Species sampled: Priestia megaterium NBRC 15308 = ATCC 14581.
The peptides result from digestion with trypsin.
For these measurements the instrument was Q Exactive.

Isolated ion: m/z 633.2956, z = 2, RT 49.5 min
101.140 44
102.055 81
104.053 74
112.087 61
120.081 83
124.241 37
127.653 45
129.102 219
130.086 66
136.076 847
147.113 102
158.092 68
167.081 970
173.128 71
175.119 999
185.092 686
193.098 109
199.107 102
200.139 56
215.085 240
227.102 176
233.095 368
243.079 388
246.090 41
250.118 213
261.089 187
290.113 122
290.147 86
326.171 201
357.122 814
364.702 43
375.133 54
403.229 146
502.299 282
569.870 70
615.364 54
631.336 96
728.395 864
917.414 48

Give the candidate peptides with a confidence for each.
EMNYPEVIDR
Confidence in the match: 99%
Not ruled out: none

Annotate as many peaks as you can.
175.12 [y1], 290.15 [y2], 403.23 [y3], 502.30 [y4], 631.34 [y5], 728.40 [y6], 364.70 [y6(2+)], 261.09 [b2], 375.13 [b3], 158.09 [y1-NH3], 243.08 [b2-H2O], 357.12 [b3-H2O], 102.06 [a1], 233.10 [a2], 199.11 [internal PE-CO], 227.10 [internal PE], 246.09 [internal MN], 326.17 [internal PEV], 104.05 [immonium M], 112.09 [immonium R-NH3], 136.08 [immonium Y]